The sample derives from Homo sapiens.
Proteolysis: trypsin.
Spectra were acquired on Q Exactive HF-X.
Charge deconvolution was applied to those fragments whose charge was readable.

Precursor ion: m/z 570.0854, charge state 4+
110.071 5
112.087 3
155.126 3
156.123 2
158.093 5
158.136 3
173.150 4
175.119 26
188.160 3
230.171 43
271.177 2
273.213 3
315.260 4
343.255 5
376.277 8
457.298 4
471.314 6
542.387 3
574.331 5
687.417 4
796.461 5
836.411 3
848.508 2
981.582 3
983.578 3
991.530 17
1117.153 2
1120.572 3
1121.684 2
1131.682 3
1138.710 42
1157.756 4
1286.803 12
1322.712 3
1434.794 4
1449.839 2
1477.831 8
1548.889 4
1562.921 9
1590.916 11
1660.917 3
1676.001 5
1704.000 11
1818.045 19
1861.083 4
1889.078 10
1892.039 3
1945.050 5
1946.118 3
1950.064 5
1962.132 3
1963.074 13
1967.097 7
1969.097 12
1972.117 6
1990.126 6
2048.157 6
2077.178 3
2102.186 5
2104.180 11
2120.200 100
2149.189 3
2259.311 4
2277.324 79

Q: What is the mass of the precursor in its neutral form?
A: M = (m/z − 1.00728) × 4 = 2276.312 Da.

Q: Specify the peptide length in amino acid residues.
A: Its length is 13 residues.

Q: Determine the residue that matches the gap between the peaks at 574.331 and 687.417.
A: The gap equals 113.086 and corresponds to leucine or isoleucine (L/I), which has a residue mass of 113.084.

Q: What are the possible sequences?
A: (tmt)-C(cam)K(tmt)EDEK(tmt)LINATLR (99%)

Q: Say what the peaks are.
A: 175.119 [y1]; 574.331 [y5]; 687.417 [y6]; 1157.756 [y8]; 1286.803 [y9]; 991.530 [b4]; 1120.572 [b5]; 1477.831 [b6]; 1590.916 [b7]; 1704.000 [b8]; 1818.045 [b9]; 1889.078 [b10]; 1990.126 [b11]; 158.093 [y1-NH3]; 271.177 [y2-NH3]; 1972.117 [b11-H2O]; 848.508 [a3]; 1449.839 [a6]; 1562.921 [a7]; 1676.001 [a8]; 1861.083 [a10]; 1962.132 [a11]; 2277.324 [p]; 112.087 [immonium R-NH3]; 230.171 [whole tag]

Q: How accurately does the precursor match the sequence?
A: theoretical_mz=570.0855; error=-0.3 ppm.